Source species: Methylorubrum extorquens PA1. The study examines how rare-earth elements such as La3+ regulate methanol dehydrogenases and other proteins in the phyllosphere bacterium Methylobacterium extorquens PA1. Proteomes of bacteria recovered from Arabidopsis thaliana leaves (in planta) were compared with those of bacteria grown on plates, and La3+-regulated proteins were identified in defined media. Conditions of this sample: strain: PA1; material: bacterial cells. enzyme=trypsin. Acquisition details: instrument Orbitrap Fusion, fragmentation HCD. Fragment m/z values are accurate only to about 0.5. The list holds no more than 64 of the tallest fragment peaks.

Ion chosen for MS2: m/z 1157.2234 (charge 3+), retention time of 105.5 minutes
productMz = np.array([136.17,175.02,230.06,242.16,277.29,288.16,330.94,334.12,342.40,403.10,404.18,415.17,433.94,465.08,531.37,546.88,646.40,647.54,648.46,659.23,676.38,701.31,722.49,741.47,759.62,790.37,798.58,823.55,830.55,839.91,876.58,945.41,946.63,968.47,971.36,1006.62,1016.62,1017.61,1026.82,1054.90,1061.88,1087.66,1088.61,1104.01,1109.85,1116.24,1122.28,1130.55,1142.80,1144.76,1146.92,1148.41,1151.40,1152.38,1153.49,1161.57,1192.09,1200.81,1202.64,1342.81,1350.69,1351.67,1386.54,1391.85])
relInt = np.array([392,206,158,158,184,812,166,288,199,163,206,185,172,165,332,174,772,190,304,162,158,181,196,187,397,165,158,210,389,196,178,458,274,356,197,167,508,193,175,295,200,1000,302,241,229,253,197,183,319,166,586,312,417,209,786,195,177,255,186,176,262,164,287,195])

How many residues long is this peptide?
34 amino acid residues.

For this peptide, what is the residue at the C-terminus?
R, that is, arginine.

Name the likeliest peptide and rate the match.
GLYLAGGAAHPGPGMPMVMMSGWIAADALDQDLR (firm)

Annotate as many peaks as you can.
immonium Y (136.17), y1 (175.02), y2 (288.16), b3 (334.12), y3 (403.10), y4 (531.37), y5 (646.40), y5 13C (647.54), y13++ (722.49), y6-H2O (741.47), y6 (759.62), b17++ (790.37), y7 (830.55), b18++ (839.91), y8 (945.41), y9 (1016.62), y9 13C (1017.61), y10 (1087.66), y10 13C (1088.61), b13-H2O (1144.76), precursor-H2O+++ (1151.40), b24++ (1192.09), y11 (1200.81), b15 (1350.69), b15 13C (1351.67), y12 (1386.54)

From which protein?
Phytoene desaturase (Phytoene dehydrogenase) (ctrI, A0A2N9ANX6), residues 468 to 501; it is shared, with other genes numbering 1.

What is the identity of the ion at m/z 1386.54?
What appears at m/z 1386.54 is y12, namely the last 12 residues (WIAADALDQDLR), charge 1+.

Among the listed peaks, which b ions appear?
b3, b15, b17, b18 and b24.

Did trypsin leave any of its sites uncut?
None present.